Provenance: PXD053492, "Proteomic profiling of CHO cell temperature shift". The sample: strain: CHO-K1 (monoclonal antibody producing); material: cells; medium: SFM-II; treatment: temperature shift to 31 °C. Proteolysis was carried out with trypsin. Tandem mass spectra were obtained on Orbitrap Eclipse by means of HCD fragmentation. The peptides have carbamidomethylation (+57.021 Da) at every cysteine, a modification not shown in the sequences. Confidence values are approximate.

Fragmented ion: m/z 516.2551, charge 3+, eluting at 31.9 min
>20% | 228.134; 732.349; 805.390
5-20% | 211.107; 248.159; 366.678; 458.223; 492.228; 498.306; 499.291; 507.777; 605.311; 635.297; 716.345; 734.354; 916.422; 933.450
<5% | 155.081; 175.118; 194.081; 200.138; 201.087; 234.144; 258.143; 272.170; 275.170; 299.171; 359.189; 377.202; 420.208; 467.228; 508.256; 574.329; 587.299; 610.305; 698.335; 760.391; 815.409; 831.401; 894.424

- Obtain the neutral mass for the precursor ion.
  Take the m/z, subtract 1.00728, multiply what remains by 3, and you get 1545.743 Da.

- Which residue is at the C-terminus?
  Lysine, K.

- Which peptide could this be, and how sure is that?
  KEIDTEVPSQGESK (99%)

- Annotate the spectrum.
  234.14 is y2 | 420.21 is y4 | 635.30 is y6 | 732.35 is y7 | 366.68 is y7^2 | 258.14 is b2 | 587.30 is b5 | 716.35 is b6 | 815.41 is b7 | 698.34 is b6-18
Likely interfering peptide: VQAELDETK [z=2] - 228.13 is b2 | 248.16 is y2 | 299.17 is b3 | 377.20 is y3 | 492.23 is y4 | 605.31 is y5 | 734.35 is y6 | 805.39 is y7 | 933.45 is y8